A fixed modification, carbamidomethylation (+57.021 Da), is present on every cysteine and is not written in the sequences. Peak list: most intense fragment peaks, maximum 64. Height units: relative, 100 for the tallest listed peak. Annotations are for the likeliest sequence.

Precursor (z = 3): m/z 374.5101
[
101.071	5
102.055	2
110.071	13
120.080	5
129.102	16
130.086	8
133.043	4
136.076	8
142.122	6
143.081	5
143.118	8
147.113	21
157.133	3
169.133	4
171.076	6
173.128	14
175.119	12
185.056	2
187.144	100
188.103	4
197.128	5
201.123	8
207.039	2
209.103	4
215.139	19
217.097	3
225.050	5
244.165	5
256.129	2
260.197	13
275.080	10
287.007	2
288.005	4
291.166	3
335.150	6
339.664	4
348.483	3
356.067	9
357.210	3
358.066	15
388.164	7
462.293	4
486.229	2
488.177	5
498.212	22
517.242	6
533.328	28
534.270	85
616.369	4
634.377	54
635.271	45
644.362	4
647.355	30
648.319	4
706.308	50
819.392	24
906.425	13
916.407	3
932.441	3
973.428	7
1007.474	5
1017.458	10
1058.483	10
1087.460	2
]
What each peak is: 175.119 [y1 +R], 335.150 [y2 +C], 498.212 [y3 +Y], 635.271 [y4 +H], 706.308 [y5 +A], 819.392 [y6 +L], 906.425 [y7 +S], 1007.474 [y8 +T], 188.103 [a2], 110.071 [imm. H], 133.043 [imm. C(cam)], 136.076 [imm. Y]
Proposed peptide: NTSLAHYCR
Confidence: confident
Modifications: only the fixed ones | Molecular formula: C46H72N16O15S | Precursor mass error: +0.1 ppm | Cleavages seen: 8 of 8 | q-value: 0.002 | Peptide ends: one end was not made by the enzyme

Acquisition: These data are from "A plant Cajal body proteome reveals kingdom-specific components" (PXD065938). Sample organism: Nicotiana benthamiana. Sample details: material: leaf nuclear fractions and isolated Cajal bodies; extract: fluorescence-activated sorted nuclei and particles, crosslink reversed; method: label-free, Orbitrap Exploris 480, top20 HCD; pooled peak list. enzyme=trypsin. Fragments with a clear isotope pattern were recalculated as singly charged ions.